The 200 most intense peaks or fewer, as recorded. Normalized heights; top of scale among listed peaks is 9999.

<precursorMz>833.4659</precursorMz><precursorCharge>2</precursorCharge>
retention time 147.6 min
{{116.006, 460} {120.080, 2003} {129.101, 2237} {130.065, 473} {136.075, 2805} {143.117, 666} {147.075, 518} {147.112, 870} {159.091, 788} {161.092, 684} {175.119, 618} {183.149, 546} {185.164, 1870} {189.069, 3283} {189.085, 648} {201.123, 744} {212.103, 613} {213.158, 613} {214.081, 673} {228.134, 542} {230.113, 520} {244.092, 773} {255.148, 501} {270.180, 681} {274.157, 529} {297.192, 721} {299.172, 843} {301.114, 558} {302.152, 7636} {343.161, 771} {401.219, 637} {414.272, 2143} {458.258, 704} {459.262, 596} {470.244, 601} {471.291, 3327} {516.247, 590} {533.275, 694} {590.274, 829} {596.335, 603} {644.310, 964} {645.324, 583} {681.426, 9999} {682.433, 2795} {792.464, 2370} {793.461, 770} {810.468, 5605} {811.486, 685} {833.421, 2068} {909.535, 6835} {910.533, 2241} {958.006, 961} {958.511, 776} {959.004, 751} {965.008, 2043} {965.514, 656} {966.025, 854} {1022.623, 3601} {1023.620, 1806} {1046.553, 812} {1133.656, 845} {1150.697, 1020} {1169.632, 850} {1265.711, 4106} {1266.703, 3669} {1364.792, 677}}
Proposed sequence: MGLVDQLVEPLGPGIK (0.99)
Modifications: none
Chemical formula: C75H128N18O22S
Monoisotopic mass: 1664.9171 Da
Share of listed intensity explained: 67%
Cleavages seen: 11 of 15
Protein match: Trifunctional enzyme subunit alpha, mitochondrial (Hadha, Q8BMS1)
Residues: 215-230
Protein's organism: Mus musculus
Neutral mass: 1664.917 Da
Order taken from the database: M1-G2, P10-L11, P13-I15
Ion assignments:
129.101  y1-H2O+
147.112  y1+
185.164  internal LV-CO
189.069  b2+
212.103  internal GPG
213.158  internal LV
244.092  internal DQ
270.180  internal GLV
274.157  a3+
302.152  b3+
343.161  internal VDQ
401.219  b4+
414.272  y4+
471.291  y5+
516.247  b5+
644.310  b6+
681.426  y7+
682.433  y7+ iso1
792.464  y8-H2O+
793.461  y8-H2O+ iso1
810.468  y8+
909.535  y9+
910.533  y9+ iso1
1022.623  y10+
1023.620  y10+ iso1
1133.656  y11-NH3+
1150.697  y11+
1265.711  y12+
1364.792  y13+

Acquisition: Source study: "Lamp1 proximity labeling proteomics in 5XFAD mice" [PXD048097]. Biological source: Mus musculus. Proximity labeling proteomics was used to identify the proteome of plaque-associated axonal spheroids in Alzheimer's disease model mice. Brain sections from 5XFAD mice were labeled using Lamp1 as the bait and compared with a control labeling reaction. Enzymatic digestion was performed using trypsin. Instrument: Q Exactive, HCD.